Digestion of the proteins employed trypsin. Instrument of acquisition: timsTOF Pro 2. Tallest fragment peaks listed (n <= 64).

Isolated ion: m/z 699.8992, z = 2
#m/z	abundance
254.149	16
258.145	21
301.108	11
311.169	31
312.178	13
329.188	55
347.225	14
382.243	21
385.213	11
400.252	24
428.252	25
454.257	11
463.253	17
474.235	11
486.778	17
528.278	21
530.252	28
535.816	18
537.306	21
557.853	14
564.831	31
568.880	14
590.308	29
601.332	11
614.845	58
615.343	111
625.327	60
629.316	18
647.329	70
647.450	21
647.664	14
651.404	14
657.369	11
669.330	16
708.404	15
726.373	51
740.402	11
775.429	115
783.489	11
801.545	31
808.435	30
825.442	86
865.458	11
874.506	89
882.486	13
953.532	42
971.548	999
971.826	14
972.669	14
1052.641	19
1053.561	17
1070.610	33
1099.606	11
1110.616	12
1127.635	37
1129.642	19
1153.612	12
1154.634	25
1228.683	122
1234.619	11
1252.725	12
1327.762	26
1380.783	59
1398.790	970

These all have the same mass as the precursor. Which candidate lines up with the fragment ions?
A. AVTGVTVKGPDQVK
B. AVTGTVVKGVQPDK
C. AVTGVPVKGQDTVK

C, that is, AVTGVPVKGQDTVK. In terms of matched b and y ions, the counts are 10 for A, 7 for B and 15 for C.

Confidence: 99%
Identified fragments: 254.15 [b3-H2O], 258.15 [int. VTG], 311.17 [b4-H2O], 329.19 [b4], 347.23 [y3], 382.24 [int. PVKG], 400.25 [a5], 428.25 [b5], 535.82 [y10 2+], 590.31 [y5], 614.85 [y12 2+], 625.33 [int. PVKGQD], 629.32 [y6-H2O], 647.33 [y6], 775.43 [y7], 874.51 [y8], 953.53 [y9-H2O], 971.55 [y9], 1070.61 [y10], 1110.62 [y11-NH3], 1127.64 [y11], 1153.61 [b12], 1228.68 [y12], 1327.76 [y13], 1398.79 [precursor]